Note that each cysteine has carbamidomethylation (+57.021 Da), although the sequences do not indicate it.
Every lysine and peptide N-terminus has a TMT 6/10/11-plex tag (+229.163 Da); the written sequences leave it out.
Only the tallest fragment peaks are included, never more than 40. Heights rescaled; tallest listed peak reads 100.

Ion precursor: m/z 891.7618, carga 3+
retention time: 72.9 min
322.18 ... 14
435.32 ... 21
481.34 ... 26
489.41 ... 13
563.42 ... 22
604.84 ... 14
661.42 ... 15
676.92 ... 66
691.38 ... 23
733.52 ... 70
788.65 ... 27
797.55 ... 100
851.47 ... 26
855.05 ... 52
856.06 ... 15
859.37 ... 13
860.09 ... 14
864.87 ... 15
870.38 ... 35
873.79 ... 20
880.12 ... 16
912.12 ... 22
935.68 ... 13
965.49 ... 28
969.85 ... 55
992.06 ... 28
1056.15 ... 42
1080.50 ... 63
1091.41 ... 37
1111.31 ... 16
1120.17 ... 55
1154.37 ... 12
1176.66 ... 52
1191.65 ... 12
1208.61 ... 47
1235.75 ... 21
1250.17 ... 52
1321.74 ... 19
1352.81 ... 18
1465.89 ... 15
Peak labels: y2+ (322.18), y3+ (435.32), b2+ (481.34), y4+ (563.42), y9++ (604.84), y10++ (661.42), b11++ (676.92), y5+ (691.38), b12++ (733.52), b13-H2O++ or b5+ (788.65), b13++ (797.55), y6+ (851.47), b14++ (855.05), b15++ (912.12), b6+ (935.68), y7+ (965.49), b16++ (992.06), b17++ (1056.15), y8+ (1080.50), b18-H2O++ (1111.31), b18++ (1120.17), y20++ (1154.37), b19++ (1176.66), y9-NH3+ (1191.65), y9+ (1208.61), b20++ (1250.17), y10+ (1321.74), b11+ (1352.81), b12+ (1465.89)
Call: HNPPIFGSSGELQDNCQQLM(ox)R
Conf.: 99%
PTMs: oxidation on M20
Calculated monoisotopic mass: 2672.2638 Da
Precursor error: -0.1 ppm
Intensity explained: 79%
Cleavages seen: 13 of 20
Observed mass: 2672.264 Da

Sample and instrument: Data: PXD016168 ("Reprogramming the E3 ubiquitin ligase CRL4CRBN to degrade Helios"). The sample was taken from Homo sapiens. Sample details: run type: fraction series; strain: Jurkat; material: cells; health: T-cell acute lymphoblastic leukemia cell line; time: 4 hours; tmt channels: vehicle (DMSO) x3, ALV1 1 µM, ALV2 1 µM; fraction: 18. The protein sample was treated with trypsin for digestion. Fragmentation was carried out by CID, with Orbitrap Fusion Lumos as the instrument. Expect fragment mass errors of up to 0.5 m/z.